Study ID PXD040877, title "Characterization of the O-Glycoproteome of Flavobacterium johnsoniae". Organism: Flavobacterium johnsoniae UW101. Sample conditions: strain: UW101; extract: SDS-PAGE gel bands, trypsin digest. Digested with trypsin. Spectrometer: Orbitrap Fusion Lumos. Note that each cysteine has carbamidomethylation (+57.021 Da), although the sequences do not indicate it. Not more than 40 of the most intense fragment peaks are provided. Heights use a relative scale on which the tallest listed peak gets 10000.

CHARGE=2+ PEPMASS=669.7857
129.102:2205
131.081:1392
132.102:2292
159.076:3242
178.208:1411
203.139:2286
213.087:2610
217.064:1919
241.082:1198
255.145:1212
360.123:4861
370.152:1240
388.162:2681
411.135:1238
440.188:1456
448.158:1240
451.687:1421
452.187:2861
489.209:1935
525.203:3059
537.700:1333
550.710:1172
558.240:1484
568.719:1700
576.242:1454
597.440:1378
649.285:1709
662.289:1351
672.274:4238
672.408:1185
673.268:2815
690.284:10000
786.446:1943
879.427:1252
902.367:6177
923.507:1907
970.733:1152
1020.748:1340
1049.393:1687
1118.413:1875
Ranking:
1) SYHTSNPDM(+15.99)SAL, confident, 99%
Modified residues: oxidation on M9 | Calculated monoisotopic mass: 1337.5558 Da | Matched intensity: 66% | Cleavages seen: 8 of 11 | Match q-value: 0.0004 | From protein: PKD domain containing protein (Fjoh_0604, A5FMD4) | Protein positions: 520-531 | Species: Flavobacterium johnsoniae | Observed mass: 1337.557 Da | Order not fixed by the main ion series: S1-H3, P7-D8
Peak assignments: {"132.102": "y1", "203.139": "y2", "649.285": "y6", "388.162": "b3", "489.209": "b4", "576.242": "b5", "690.284": "b6", "902.367": "b8", "451.687": "b8²⁺", "1049.393": "b9", "525.203": "b9²⁺", "568.719": "b10²⁺", "370.152": "b3-H2O", "672.274": "b6-H2O", "1118.413": "b10-H2O", "662.289": "a6", "131.081": "int SA-CO", "159.076": "int SA", "213.087": "int PD", "360.123": "int PDM(+15.99)", "440.188": "int HTSN"}